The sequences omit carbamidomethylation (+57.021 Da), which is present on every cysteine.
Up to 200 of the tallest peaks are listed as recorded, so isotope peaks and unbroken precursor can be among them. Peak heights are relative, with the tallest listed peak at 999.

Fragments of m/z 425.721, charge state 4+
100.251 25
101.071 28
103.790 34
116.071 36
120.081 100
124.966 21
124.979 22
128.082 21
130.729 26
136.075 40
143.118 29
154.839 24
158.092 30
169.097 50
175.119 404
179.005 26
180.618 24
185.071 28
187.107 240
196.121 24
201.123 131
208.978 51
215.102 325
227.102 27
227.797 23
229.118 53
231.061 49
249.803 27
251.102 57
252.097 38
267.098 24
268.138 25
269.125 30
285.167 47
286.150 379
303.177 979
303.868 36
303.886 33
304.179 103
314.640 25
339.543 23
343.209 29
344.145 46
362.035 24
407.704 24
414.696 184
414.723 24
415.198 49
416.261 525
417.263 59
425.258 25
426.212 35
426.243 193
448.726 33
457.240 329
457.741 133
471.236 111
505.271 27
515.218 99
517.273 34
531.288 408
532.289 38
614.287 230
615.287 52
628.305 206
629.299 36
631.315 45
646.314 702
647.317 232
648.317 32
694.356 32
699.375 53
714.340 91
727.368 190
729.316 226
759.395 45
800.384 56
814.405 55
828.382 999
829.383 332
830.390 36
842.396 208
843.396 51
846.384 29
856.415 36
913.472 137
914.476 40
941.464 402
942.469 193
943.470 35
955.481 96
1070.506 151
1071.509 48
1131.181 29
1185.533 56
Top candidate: VDVERDNLLDDLQR (very strong, 99%)
Modified residues: none
Chemical formula: C70H118N22O27
Explained intensity: 69%
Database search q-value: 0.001
Species: Homo sapiens
Observed mass: 1698.855 Da
Order taken from the database: V1-D2, V3-D6
Annotated peaks: imm. Q (101.071), y1-NH3 (158.092), y1 (175.119), a2 (187.107), int VE-CO (201.123), b2 (215.102), int VE (229.118), int DD (231.061), y2-H2O (285.167), y2-NH3 (286.150), y2 (303.177), y2 isotope (304.179), int DVE (344.145), b7++ (414.696), b7++ isotope (415.198), y3 (416.261), y3 isotope (417.263), b8++ (471.236), int ERDN (515.218), y4 (531.288), y4 isotope (532.289), y5-H2O (628.305), y5 (646.314), y5 isotope (647.317), y5 2nd isotope (648.317), b6 (714.340), y6 (759.395), a7 (800.384), b7 (828.382), b7 isotope (829.383), b7 2nd isotope (830.390), a8 (913.472), a8 isotope (914.476), b8 (941.464), b8 isotope (942.469), b8 2nd isotope (943.470)

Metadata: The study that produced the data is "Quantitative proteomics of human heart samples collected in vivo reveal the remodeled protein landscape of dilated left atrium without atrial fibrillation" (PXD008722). The specimen is from Homo sapiens. Sample conditions: material: right atrium biopsy; clinical group: mitral valve regurgitation; fraction: 9. Protease for the digest: trypsin. Fragmentation: HCD; instrument: Q Exactive.